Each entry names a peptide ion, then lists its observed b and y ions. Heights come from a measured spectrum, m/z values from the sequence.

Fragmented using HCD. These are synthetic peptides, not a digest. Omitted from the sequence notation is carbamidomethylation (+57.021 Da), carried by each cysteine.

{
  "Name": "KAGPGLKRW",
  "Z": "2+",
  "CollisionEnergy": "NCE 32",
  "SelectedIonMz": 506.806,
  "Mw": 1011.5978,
  "mass": [200.139, 257.161, 378.729, 404.761, 407.240, 442.759, 489.293, 659.399, 756.452, 813.473, 884.510],
  "height": [14, 7, 7, 12, 59, 40, 9, 9, 35, 94, 100],
  "label": ["b2", "b3", "y6++", "b8++", "y7++", "y8++", "y3", "y5", "y6", "y7", "y8"]
}

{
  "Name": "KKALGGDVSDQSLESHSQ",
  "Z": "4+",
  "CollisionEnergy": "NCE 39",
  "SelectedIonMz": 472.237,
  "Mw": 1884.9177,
  "mass": [129.102, 147.076, 234.108, 257.197, 294.125, 328.234, 335.698, 371.167, 385.232, 428.748, 441.318, 458.199, 486.261, 550.291, 555.361, 587.242, 670.388, 700.326, 769.457, 787.358, 856.489, 971.516],
  "height": [86, 34, 29, 18, 12, 8, 54, 69, 20, 19, 22, 74, 53, 13, 7, 100, 87, 33, 34, 22, 18, 14],
  "label": ["b2++", "y1", "y2", "b2", "y5++", "b3", "b7++", "y3", "b8++", "b9++", "b4", "y4", "b10++", "b11++", "b6", "y5", "b7", "y6", "b8", "y7", "b9", "b10"]
}

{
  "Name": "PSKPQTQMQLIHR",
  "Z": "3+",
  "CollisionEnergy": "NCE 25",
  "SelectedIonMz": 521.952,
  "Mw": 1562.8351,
  "mass": [157.097, 175.119, 185.092, 269.677, 312.178, 313.187, 320.177, 384.206, 399.226, 425.262, 449.726, 513.755, 538.346, 570.298, 626.335, 626.840, 666.405, 690.382, 733.898, 797.445],
  "height": [100, 41, 92, 8, 16, 28, 6, 13, 9, 28, 9, 93, 34, 15, 85, 60, 34, 31, 54, 25],
  "label": ["b3++", "y1", "b2", "y4++", "y2", "b3", "b6++", "b7++", "y6++", "y3", "b8++", "b9++", "y4", "b10++", "y10++", "b11++", "y5", "y11++", "y12++", "y6"]
}

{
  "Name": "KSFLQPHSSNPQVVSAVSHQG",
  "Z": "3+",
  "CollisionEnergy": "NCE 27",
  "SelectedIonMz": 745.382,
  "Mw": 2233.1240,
  "mass": [204.098, 216.134, 341.157, 419.732, 428.189, 463.248, 476.287, 506.764, 527.257, 554.791, 563.786, 598.294, 604.345, 611.812, 612.312, 676.341, 685.326, 698.844, 725.875, 767.374, 775.410, 784.395, 815.900, 818.926, 838.457, 854.444, 879.930, 883.463, 903.979, 936.472, 947.495, 1010.006, 1011.522, 1012.521, 1016.024, 1053.522, 1108.575, 1126.564, 1222.617, 1396.682],
  "height": [12, 5, 18, 7, 25, 6, 8, 6, 16, 100, 46, 20, 22, 3, 27, 100, 71, 3, 98, 13, 41, 84, 44, 13, 6, 7, 5, 47, 6, 6, 8, 8, 5, 4, 7, 22, 26, 41, 4, 3],
  "label": ["y2", "b2", "y3", "b7++", "y4", "b8++", "b4", "b9++", "y5", "y11++", "b10++", "y6", "b5", "y12++", "b11++", "b12++", "y7", "y14++", "b13++", "y15++", "b14++", "y8", "y16++", "b15++", "b7", "b16++", "y17++", "y9", "b17++", "y18++", "b18++", "y19++", "y10", "b9", "b19++", "y20++", "y11", "b10", "y12", "y14"]
}

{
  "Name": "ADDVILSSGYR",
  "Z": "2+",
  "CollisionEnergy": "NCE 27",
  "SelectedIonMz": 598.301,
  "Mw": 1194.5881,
  "mass": [175.119, 187.071, 302.098, 338.182, 395.204, 398.222, 401.167, 482.236, 514.251, 569.268, 627.335, 682.352, 714.367, 795.436, 894.504, 1009.531],
  "height": [3, 7, 52, 2, 11, 1, 45, 18, 24, 69, 5, 100, 1, 81, 8, 8],
  "label": ["y1", "b2", "b3", "y2", "y3", "y7++", "b4", "y4", "b5", "y5", "b6", "y6", "b7", "y7", "y8", "y9"]
}

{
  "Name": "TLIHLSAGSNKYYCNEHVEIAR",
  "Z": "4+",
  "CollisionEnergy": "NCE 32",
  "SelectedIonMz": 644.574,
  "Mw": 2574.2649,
  "mass": [175.119, 215.139, 359.240, 362.709, 465.282, 488.283, 564.267, 578.366, 587.351, 645.798, 666.643, 704.337, 724.410, 727.330, 750.024, 787.718, 791.378, 920.426, 955.944, 967.496, 999.460, 1056.002, 1127.526, 1290.590],
  "height": [38, 100, 16, 21, 28, 40, 32, 16, 51, 74, 31, 61, 39, 67, 62, 16, 10, 19, 11, 33, 37, 26, 29, 20],
  "label": ["y1", "b2", "y3", "y6++", "b4", "y4", "y9++", "b5", "y5", "y10++", "y17+++", "y18+++", "y6", "y11++", "y19+++", "y20+++", "y12++", "y15++", "y16++", "y8", "y17++", "y18++", "y9", "y10"]
}

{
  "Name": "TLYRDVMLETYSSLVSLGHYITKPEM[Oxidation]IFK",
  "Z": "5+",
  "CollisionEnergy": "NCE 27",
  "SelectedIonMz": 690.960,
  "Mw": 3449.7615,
  "mass": [147.113, 215.139, 294.181, 325.169, 374.703, 390.702, 440.223, 454.749, 493.927, 496.765, 505.273, 531.622, 554.301, 560.632, 561.287, 593.655, 611.810, 631.350, 643.347, 649.330, 660.361, 689.371, 711.876, 740.387, 743.726, 748.399, 777.408, 780.396, 796.929, 814.751, 820.422, 840.445, 858.117, 879.439, 889.979, 946.521, 990.037, 992.523, 1009.539, 1033.553, 1115.085, 1121.566, 1165.609, 1222.614],
  "height": [7, 38, 5, 2, 13, 6, 15, 2, 4, 23, 4, 5, 3, 12, 28, 27, 22, 16, 9, 9, 42, 94, 8, 34, 46, 55, 51, 24, 18, 33, 28, 88, 8, 100, 59, 19, 22, 38, 7, 39, 9, 25, 6, 10],
  "label": ["y1", "b2", "y2", "b5++", "b6++", "y6++", "b7++", "y7++", "y12+++", "b8++", "y8++", "y13+++", "y4", "y14+++", "b9++", "y15+++", "b10++", "y16+++", "y10++", "b5", "y17+++", "y18+++", "y11++", "y12++", "y19+++", "b6", "y20+++", "y6", "y13++", "b21+++", "y21+++", "y14++", "y22+++", "b7", "y15++", "y16++", "y17++", "b8", "y8", "y18++", "y19++", "b9", "y20++", "b10"]
}

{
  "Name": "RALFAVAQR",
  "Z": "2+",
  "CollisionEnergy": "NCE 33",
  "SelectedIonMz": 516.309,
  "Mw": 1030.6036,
  "mass": [175.119, 228.146, 280.171, 303.178, 329.705, 341.230, 365.224, 374.215, 429.253, 473.283, 488.298, 544.320, 559.335, 658.404, 691.389, 729.441, 804.473, 857.499, 875.510],
  "height": [100, 7, 2, 5, 5, 5, 8, 10, 3, 11, 14, 27, 52, 83, 42, 69, 50, 56, 90],
  "label": ["y1", "b2", "b5++", "y2", "b6++", "b3", "b7++", "y3", "b8++", "y4", "b4", "y5", "b5", "b6", "y6", "b7", "y7", "b8", "y8"]
}

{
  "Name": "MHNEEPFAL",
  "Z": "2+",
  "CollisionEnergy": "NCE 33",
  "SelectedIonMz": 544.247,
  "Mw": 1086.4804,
  "mass": [132.102, 203.139, 269.107, 321.121, 350.207, 369.647, 383.150, 443.182, 447.260, 512.192, 641.235, 738.288, 885.356, 956.393],
  "height": [64, 49, 27, 3, 4, 35, 12, 5, 6, 21, 100, 28, 42, 10],
  "label": ["y1", "y2", "b2", "b5++", "y3", "b6++", "b3", "b7++", "y4", "b4", "b5", "b6", "b7", "b8"]
}

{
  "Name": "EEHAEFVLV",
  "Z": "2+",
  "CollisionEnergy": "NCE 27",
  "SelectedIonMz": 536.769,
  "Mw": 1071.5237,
  "mass": [118.086, 231.170, 330.239, 372.153, 396.151, 421.688, 467.188, 478.230, 596.231, 743.299, 842.368, 955.452],
  "height": [22, 35, 1, 2, 2, 5, 5, 1, 10, 40, 100, 26],
  "label": ["y1", "y2", "y3", "b6++", "b3", "b7++", "b4", "b8++", "b5", "b6", "b7", "b8"]
}

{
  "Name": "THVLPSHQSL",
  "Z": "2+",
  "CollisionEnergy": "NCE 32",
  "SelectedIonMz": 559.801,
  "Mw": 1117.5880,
  "mass": [110.071, 132.102, 219.134, 239.114, 338.182, 347.193, 386.709, 450.738, 451.266, 484.251, 494.254, 509.277, 548.319, 571.283, 635.351, 668.336, 772.410, 781.420, 880.489],
  "height": [13, 4, 2, 100, 57, 4, 7, 15, 15, 13, 5, 8, 1, 4, 6, 46, 6, 25, 16],
  "label": ["immonium H", "y1", "y2", "b2", "b3", "y3", "b7++", "b8++", "b4", "y4", "b9++", "y9++", "b5", "y5", "b6", "y6", "b7", "y7", "y8"]
}

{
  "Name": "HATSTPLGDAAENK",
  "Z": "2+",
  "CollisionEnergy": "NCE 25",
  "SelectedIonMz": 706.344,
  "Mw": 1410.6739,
  "mass": [147.113, 209.103, 261.156, 310.151, 390.198, 397.183, 498.231, 532.273, 704.321, 880.416, 914.458, 1015.505, 1102.537, 1151.533, 1203.585, 1274.622],
  "height": [17, 100, 28, 19, 8, 7, 25, 20, 11, 20, 47, 8, 13, 10, 58, 19],
  "label": ["y1", "b2", "y2", "b3", "y3", "b4", "b5", "y5", "y7", "b9", "y9", "y10", "y11", "b12", "y12", "y13"]
}

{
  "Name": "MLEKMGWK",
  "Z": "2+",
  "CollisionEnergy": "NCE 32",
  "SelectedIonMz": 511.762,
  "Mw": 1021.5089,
  "mass": [147.113, 245.132, 325.178, 333.192, 374.174, 389.699, 390.214, 446.241, 521.254, 633.310, 649.349, 690.331, 778.392, 876.411, 891.476],
  "height": [16, 28, 1, 7, 5, 3, 19, 25, 30, 6, 32, 3, 100, 4, 55],
  "label": ["y1", "b2", "y5++", "y2", "b3", "y6++", "y3", "y7++", "y4", "b5", "y5", "b6", "y6", "b7", "y7"]
}